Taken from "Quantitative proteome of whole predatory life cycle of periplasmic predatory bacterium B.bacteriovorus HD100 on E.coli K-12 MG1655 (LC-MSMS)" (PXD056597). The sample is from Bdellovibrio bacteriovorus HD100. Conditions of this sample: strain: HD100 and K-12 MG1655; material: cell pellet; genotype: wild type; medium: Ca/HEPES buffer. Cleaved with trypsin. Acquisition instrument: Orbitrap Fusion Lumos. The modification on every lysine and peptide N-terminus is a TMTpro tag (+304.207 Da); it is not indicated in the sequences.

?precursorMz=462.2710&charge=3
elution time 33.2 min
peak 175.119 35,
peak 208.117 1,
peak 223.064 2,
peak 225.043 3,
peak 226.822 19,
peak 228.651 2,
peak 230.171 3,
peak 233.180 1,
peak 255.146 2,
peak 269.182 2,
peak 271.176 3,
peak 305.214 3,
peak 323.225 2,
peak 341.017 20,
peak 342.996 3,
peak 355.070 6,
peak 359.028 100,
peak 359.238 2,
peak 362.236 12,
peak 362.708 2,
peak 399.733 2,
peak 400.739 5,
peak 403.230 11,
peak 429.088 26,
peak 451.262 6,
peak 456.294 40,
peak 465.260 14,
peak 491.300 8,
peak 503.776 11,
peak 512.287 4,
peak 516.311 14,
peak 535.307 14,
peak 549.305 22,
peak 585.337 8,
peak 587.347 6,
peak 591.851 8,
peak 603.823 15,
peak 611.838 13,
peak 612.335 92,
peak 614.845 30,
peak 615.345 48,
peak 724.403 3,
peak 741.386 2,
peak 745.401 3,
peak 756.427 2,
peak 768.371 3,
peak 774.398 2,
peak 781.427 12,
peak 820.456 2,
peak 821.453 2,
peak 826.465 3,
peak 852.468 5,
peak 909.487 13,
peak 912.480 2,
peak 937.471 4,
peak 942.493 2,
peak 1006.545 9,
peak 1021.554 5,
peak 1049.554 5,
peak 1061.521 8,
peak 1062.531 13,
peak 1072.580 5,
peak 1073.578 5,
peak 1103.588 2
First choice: GPGAGREPAIR (99%)
Formula: C53[13C]7H102N18[15N]2O17
Bonds covered: 8 of 10
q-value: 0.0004
From protein: Small ribosomal subunit protein uS11 (rpsK, Q6MJ34)
Residues: 89-99
Organism: Bdellovibrio bacteriovorus
Precursor neutral mass: 1383.791 Da
Residues whose order the peaks leave open: P2-G3, G5-R6
Fragment ions: 175.119 = y1+, 359.238 = y3+, 456.294 = y4+, 228.651 = y4++, 585.337 = y5+, 399.733 = y7++, 512.287 = y10++, 362.236 = b1+, 516.311 = b3+, 587.347 = b4+, 400.739 = b6++, 465.260 = b7++, 549.305 = b9++, 271.176 = y2-NH3+, 362.708 = y6-NH3++, 781.427 = y7-NH3+, 852.468 = y8-NH3+, 909.487 = y9-NH3+, 1006.545 = y10-NH3+, 503.776 = y10-NH3++, 912.480 = b7-NH3+, 305.214 = cleaved tag